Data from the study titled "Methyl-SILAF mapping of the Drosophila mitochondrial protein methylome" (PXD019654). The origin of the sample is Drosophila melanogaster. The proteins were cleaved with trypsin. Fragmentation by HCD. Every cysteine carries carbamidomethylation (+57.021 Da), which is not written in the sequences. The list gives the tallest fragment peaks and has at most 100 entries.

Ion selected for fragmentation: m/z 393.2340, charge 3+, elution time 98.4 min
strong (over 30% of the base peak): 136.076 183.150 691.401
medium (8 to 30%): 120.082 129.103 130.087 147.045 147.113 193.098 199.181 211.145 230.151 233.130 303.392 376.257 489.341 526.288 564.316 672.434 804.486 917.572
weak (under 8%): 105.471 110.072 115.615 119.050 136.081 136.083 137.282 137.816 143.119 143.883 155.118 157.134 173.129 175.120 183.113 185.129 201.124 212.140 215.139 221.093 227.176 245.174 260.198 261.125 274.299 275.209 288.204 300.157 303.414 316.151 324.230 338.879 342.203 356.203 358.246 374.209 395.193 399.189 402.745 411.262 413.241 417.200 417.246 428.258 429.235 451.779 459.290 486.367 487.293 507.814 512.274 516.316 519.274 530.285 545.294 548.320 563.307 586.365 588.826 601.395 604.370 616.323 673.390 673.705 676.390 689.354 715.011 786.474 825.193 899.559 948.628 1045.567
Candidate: YPLLSDLTKK (confidence 99%)
Mods: none
Calculated monoisotopic mass: 1176.6754 Da
Precursor mass error: +4.0 ppm
Intensity explained: 71%
From protein: Thioredoxin-dependent peroxide reductase, mitochondrial (Prx3, Q9VEJ0)
Residues: 135-144
Species: Drosophila melanogaster
Neutral mass: 1176.680 Da
Fragment annotation:
136.076: imm. Y
183.150: internal-PL-CO
691.401: y6
804.486: y7
211.145: internal-PL
129.103: y1-H2O
376.257: y3
199.181: internal-LL-CO
147.113: y1
917.572: y8
526.288: internal-PLLSD
230.151: internal-TK
233.130: a2
130.087: y1-NH3
489.341: y4
275.209: y2
261.125: b2
507.814: y9++
324.230: internal-PLL
604.370: y5
374.209: b3
201.124: internal-LS
316.151: internal-LSD
786.474: y7-H2O
227.176: internal-LL
245.174: y4++
402.745: y7++
173.129: internal-LS-CO
689.354: b6
212.140: internal-TK-H2O
673.390: y6-H2O
417.200: internal-SDLT
487.293: b4
459.290: y8++
899.559: y8-H2O
338.879: y9+++
429.235: internal-LLSD
411.262: internal-PLLS
356.203: b3-H2O
215.139: internal-LT
358.246: y3-H2O
183.113: internal-LS-H2O